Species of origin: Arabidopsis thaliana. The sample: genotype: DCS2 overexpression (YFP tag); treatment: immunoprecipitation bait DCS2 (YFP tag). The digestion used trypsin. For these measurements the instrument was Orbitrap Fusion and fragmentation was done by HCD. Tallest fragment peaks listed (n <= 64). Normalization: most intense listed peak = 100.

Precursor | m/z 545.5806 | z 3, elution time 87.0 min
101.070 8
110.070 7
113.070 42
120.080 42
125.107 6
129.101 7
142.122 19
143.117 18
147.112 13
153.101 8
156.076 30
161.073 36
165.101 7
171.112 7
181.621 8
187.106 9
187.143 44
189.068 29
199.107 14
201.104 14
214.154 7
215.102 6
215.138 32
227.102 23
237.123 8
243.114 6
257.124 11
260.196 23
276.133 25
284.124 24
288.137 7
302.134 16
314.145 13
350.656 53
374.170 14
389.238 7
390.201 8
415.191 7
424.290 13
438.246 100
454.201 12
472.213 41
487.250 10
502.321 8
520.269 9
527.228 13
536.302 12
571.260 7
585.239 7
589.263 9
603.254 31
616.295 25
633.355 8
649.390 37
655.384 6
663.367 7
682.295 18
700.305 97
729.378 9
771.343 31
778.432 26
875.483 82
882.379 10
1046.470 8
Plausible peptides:
1) GMVDSVFQAPMGTGTH	99%
Modifications: none
Chemical formula: C69H107N19O23S2
Calculated mass: 1633.7229 Da
Error: -1.8 ppm
Cleavages seen: 11 of 15
Precursor neutral mass: 1633.720 Da
Ion assignments: 700.31: y7, 350.66: y7^2, 120.08: Imm-F, 472.21: y5, 161.07: a2, 603.25: y6, 771.34: y8, 156.08: y1, 189.07: b2, 276.13: int FQ, 682.30: y7-H2O, 302.13: y6^2, 314.15: y3, 454.20: y5-H2O, 257.12: y2, 882.38: y9-NH3, 589.26: b6, 187.11: int SV, 101.07: Imm-Q, 1046.47: y10, 288.14: b3, 110.07: Imm-H, 415.19: y4, 585.24: y6-H2O, 215.10: int VD